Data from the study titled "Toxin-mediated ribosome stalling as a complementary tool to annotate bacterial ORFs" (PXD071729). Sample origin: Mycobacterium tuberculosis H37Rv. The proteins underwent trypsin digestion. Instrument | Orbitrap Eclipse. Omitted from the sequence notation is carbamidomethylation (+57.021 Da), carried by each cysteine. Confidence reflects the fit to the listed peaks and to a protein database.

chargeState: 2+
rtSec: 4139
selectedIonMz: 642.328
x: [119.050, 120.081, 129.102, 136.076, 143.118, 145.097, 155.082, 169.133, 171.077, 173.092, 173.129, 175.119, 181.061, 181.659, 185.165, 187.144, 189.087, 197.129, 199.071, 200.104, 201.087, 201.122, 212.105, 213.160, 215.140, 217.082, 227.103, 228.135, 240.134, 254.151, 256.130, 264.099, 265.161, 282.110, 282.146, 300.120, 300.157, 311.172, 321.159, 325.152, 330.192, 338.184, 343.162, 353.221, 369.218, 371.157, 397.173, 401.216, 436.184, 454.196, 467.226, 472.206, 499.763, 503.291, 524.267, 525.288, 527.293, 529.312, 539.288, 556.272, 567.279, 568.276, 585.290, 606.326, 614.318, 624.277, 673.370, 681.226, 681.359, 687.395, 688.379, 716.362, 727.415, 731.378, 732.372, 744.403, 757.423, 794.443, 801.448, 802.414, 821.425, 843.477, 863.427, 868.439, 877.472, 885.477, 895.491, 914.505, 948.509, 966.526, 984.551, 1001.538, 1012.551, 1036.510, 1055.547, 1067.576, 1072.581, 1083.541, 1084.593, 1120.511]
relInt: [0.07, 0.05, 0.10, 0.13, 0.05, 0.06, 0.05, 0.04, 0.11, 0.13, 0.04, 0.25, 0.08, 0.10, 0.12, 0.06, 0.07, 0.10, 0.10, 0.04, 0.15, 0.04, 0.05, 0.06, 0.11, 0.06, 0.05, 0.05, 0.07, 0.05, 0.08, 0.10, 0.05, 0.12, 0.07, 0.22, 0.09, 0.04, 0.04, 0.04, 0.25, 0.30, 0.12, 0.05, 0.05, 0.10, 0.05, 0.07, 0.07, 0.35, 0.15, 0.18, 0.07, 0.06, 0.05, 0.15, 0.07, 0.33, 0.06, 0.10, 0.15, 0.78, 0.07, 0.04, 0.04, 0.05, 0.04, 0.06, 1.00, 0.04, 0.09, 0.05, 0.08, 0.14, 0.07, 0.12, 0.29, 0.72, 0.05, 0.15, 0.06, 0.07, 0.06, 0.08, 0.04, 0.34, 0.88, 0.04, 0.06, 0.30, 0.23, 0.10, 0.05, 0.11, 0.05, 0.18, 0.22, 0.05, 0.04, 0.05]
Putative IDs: {"ESTATLITEYR": "high, 99%"}
Elemental formula: C55H90N14O21
Calculated monoisotopic mass: 1282.6405 Da
Explained intensity: 49%
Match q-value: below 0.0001
From protein: Large ribosomal subunit protein uL10 (rplJ, P9WHE7)
Residues: 19-29
Species: Mycobacterium tuberculosis
Observed mass: 1282.641 Da
Order taken from the database: E1-S2
Fragment ions: 136.076 (Y immonium) | 145.097 (TA-CO internal) | 155.082 (TA-H2O internal) | 173.092 (TA internal) | 175.119 (y1) | 187.144 (TL-CO internal) | 189.087 (a2) | 197.129 (TL-H2O internal) | 199.071 (b2-H2O) | 215.140 (TL internal) | 217.082 (b2) | 300.120 (b3-H2O) | 321.159 (y2-NH3) | 338.184 (y2) | 371.157 (b4-H2O) | 467.226 (y3) | 472.206 (b5-H2O) | 525.288 (y9-H2O^2) | 568.276 (y4) | 585.290 (b6-H2O) | 681.359 (y5) | 794.443 (y6) | 877.472 (y7-H2O) | 895.491 (y7) | 948.509 (y8-H2O) | 966.526 (y8) | 1067.576 (y9)
Probably mixed in: VIASAVAEGLQAR (2+), giving 213.160 (b2) | 744.403 (y7) | 914.505 (y9) | 1001.538 (y10) | 1072.581 (y11)